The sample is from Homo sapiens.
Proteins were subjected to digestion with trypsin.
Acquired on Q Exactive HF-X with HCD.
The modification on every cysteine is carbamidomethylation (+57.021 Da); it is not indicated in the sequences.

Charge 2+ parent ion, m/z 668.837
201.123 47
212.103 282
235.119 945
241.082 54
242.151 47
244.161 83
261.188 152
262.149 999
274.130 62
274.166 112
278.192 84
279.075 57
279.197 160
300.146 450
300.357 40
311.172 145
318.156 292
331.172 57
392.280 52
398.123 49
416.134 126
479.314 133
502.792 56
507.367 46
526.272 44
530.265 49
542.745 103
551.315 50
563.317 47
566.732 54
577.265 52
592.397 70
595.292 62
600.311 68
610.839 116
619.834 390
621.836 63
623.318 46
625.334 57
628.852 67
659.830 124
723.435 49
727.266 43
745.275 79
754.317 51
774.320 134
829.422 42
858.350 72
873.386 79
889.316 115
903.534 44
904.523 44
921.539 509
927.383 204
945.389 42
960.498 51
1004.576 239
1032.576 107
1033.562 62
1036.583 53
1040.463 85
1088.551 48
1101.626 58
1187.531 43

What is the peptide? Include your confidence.
HPT[+79.9663]PTMLSIQK[+4.0251]
Confidence: near certain, 99%

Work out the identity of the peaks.
279.20 is y2+, 392.28 is y3+, 479.31 is y4+, 592.40 is y5+, 723.44 is y6+, 921.54 is y8+, 600.31 is y10++, 235.12 is b2+, 416.13 is b3+, 745.28 is b6+, 945.39 is b8+, 261.19 is y2-H2O+, 903.53 is y8-H2O+, 1004.58 is y9-H3PO4+, 502.79 is y9-H3PO4++, 1101.63 is y10-H3PO4+, 551.32 is y10-H3PO4++, 318.16 is b3-H3PO4+, 398.12 is b3-H2O+, 727.27 is b6-H2O+, 927.38 is b8-H2O+, 960.50 is b9-H3PO4+, 1040.46 is b9-H2O+, 1088.55 is b10-H3PO4+, 659.83 is p-H2O++, 201.12 is internal-LS, 242.15 is internal-IQ, 279.08 is internal-PT[+79.9663], 530.27 is internal-PTMLS

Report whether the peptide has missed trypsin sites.
No.

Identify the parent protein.
Transcription elongation regulator 1 (TCERG1, O14776), residues 589 to 599.